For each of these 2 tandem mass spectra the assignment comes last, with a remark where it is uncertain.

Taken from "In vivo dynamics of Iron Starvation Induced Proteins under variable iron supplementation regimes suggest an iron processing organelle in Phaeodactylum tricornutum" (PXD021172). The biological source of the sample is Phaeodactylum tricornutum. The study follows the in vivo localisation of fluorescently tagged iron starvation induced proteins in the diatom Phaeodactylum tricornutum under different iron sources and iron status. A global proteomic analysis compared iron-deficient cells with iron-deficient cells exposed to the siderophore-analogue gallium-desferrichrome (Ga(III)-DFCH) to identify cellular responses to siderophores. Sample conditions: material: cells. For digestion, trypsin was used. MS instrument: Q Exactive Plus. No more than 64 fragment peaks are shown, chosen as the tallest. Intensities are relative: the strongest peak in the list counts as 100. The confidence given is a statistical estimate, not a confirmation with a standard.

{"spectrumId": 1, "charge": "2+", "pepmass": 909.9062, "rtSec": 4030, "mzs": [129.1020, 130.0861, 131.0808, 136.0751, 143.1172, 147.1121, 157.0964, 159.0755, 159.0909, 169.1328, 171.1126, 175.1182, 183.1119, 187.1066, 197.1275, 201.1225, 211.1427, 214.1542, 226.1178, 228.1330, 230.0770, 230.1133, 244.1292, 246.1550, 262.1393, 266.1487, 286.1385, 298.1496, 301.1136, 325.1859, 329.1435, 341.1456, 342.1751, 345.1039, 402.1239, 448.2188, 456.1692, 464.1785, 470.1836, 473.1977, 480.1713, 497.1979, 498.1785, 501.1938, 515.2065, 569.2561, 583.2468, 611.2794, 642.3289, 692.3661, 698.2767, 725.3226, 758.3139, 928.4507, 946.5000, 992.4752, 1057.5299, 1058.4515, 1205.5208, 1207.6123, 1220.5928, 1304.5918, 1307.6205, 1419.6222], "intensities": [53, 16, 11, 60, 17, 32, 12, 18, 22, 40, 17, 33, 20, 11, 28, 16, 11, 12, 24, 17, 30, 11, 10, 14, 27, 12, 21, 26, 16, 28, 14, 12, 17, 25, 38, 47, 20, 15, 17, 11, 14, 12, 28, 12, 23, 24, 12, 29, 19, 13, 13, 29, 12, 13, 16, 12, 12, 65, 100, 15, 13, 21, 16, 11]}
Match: IGDNDVFFGENYWDK
Match confidence: 99%
Other contenders: none
Peaks accounted for: 1205.5208 -> y(9)+; 1058.4515 -> y(8)+; 136.0751 -> imm(Y); 129.1020 -> y(1)-H2O+; 448.2188 -> y(3)+; 402.1239 -> internal-GDND; 147.1121 -> y(1)+; 230.0770 -> internal-DN; 611.2794 -> y(4)+; 725.3226 -> y(5)+; 498.1785 -> b(5)-NH3+; 262.1393 -> y(2)+; 345.1039 -> internal-DND; 515.2065 -> b(5)+; 159.0909 -> imm(W); 1304.5918 -> y(10)+; 286.1385 -> b(3)+; 171.1126 -> b(2)+; 143.1172 -> a(2)+; 130.0861 -> y(1)-NH3+; 301.1136 -> internal-GEN; 464.1785 -> internal-GENY; 329.1435 -> internal-NDV; 497.1979 -> b(5)-H2O+; 1419.6222 -> y(11)+; 244.1292 -> y(2)-H2O+

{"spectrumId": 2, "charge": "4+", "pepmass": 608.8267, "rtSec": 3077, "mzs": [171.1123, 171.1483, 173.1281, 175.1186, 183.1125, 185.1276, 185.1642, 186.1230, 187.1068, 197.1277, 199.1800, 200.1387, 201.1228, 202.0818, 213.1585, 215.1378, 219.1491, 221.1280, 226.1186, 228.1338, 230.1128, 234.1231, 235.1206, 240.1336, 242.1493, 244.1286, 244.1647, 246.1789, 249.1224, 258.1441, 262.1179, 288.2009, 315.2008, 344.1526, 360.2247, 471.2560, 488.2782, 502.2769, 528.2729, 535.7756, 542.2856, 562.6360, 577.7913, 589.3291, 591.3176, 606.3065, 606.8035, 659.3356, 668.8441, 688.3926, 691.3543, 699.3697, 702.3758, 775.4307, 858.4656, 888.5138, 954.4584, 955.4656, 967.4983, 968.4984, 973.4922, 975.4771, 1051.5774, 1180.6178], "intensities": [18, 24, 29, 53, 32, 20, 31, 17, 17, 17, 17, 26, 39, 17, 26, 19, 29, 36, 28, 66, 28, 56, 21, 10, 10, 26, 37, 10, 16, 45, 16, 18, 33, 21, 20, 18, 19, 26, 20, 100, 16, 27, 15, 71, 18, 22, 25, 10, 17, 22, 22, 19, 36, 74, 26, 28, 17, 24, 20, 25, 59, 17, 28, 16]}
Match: (+57.02)-LGVTFDKISPHEYLSVTQNVK
Match confidence: 75%
Other contenders: LGVTFD(+57.02)KISPHEYLSVTQNVK, probability 5%; other, probability 20%
The peaks do not settle the modification site.
Peaks accounted for (best match): 775.4307 -> y(7)+; 589.3291 -> y(5)+; 228.1338 -> b(2)+; 258.1441 -> internal-GVT; 888.5138 -> y(8)+; 1051.5774 -> y(9)+; 200.1387 -> a(2)+; 691.3543 -> b(12)++; 688.3926 -> y(6)+; 344.1526 -> internal-TQN; 360.2247 -> y(3)+; 488.2782 -> y(4)+; 471.2560 -> y(4)-NH3+; 171.1123 -> b(1)+; 1180.6178 -> y(10)+; 246.1789 -> y(2)+; 659.3356 -> y(11)++; 240.1336 -> internal-GVT-H2O